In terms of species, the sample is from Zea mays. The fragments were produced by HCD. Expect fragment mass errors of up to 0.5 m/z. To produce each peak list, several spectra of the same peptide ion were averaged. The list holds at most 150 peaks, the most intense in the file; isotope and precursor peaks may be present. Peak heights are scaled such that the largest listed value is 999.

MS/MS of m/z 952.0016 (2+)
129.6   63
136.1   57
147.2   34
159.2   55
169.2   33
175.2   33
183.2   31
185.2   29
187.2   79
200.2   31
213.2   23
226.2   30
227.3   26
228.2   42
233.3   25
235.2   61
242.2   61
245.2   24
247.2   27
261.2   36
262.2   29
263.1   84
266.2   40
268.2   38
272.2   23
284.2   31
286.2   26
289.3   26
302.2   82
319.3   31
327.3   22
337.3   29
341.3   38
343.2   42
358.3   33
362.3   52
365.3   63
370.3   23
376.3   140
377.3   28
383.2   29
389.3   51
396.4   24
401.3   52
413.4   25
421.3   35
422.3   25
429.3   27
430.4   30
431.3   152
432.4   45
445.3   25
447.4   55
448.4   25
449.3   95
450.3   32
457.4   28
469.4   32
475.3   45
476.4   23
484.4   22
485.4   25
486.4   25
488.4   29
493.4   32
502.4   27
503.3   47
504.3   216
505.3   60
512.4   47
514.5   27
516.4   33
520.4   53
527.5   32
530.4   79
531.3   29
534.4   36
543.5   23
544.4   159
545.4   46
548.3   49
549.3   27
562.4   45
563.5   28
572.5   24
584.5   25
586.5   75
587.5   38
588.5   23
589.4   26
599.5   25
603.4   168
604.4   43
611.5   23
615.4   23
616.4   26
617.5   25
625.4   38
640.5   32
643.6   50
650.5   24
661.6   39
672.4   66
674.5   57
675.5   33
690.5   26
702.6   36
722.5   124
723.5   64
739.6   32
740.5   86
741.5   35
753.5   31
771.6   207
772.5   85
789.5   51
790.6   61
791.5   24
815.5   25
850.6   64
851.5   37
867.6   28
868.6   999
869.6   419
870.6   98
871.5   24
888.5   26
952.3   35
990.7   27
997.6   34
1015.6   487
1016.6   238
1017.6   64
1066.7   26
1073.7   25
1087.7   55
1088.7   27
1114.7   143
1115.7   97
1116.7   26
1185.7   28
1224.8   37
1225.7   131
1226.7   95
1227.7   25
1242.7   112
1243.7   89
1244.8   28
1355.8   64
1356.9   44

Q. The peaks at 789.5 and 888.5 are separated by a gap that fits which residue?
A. A difference of 99.0 is observed; it matches valine (V), residue mass 99.1.

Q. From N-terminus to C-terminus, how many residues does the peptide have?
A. 19 amino acid residues.

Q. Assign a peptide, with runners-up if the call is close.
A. VSVDFIQVFPPAVGAGGDK
Match confidence: 0.99
Lower-ranked matches: n/a

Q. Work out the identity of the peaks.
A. 147.2: y1, 319.3: y3, 376.3: y4, 504.3: y6, 603.4: y7, 674.5: y8, 868.6: y10, 1015.6: y11, 1114.7: y12, 1242.7: y13, 1355.8: y14, 187.2: b2, 286.2: b3, 401.3: b4, 548.3: b5, 789.5: b7, 888.5: b8, 245.2: y2-NH3, 302.2: y3-NH3, 358.3: y4-H2O, 429.3: y5-H2O, 486.4: y6-H2O, 753.5: y9-H2O, 997.6: y11-H2O, 1225.7: y13-NH3, 169.2: b2-H2O, 268.2: b3-H2O, 383.2: b4-H2O, 530.4: b5-H2O, 159.2: a2, 520.4: a5, 771.6: y9 or b7-H2O, 377.3: y4 isotope, 505.3: y6 isotope, 531.3: b5-H2O isotope, 604.4: y7 isotope, 675.5: y8 isotope, 869.6: y10 isotope, 1016.6: y11 isotope, 1226.7: y13-NH3 isotope, 1243.7: y13 isotope, 1356.9: y14 isotope

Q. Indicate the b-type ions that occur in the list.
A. b2, b3, b4, b5, b7 and b8.